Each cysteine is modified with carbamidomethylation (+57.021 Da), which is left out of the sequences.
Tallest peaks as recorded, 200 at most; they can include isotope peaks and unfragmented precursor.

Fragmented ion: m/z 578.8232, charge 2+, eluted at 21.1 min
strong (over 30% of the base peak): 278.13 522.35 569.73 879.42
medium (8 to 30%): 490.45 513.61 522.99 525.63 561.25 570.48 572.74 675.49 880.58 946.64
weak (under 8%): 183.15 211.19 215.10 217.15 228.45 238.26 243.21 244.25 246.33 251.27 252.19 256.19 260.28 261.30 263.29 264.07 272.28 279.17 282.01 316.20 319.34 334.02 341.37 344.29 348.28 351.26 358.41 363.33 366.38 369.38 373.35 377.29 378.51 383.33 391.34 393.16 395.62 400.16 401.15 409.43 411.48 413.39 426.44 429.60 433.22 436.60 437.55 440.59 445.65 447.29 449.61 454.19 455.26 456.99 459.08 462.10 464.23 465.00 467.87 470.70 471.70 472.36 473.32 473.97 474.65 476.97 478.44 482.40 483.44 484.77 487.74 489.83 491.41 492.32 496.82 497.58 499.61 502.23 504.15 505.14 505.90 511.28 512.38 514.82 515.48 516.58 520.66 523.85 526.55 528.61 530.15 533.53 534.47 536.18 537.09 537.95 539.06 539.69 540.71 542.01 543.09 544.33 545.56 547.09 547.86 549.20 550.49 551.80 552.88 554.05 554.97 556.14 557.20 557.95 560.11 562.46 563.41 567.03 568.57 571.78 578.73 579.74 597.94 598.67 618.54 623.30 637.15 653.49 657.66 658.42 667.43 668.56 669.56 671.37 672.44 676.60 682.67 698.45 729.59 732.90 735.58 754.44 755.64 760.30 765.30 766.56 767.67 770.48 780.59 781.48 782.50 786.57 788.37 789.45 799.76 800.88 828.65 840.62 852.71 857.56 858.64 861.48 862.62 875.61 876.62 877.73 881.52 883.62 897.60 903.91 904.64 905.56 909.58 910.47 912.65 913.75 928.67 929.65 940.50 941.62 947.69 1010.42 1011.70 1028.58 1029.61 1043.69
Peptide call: IPASLGKPDMK (almost certain, 99%)
PTMs: none; Calculated mass: 1155.6322 Da; Precursor neutral mass: 1155.632 Da
Fragment annotation: 260.28 y2-H2O, 278.13 y2, 351.26 b4-H2O, 369.38 b4, 473.32 y4-NH3, 473.97 y9^2+, 482.40 b5, 483.44 b5 13C, 490.45 y4, 491.41 y4 13C, 513.61 y10-H2O^2+, 522.35 y10^2+, 569.73 p-H2O^2+, 618.54 y5, 667.43 b7, 668.56 b7 13C, 675.49 y6, 676.60 y6 13C, 861.48 b9-H2O, 862.62 b9-H2O 13C, 875.61 y8, 876.62 y8 13C, 879.42 b9, 880.58 b9 13C, 946.64 y9, 947.69 y9 13C

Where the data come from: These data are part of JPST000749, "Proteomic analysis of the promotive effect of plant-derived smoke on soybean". The sample: organism: Glycine max (soybean). Protein cleavage by trypsin. The instrument in this experiment was LTQ Orbitrap. Fragment m/z values are accurate only to about 0.5.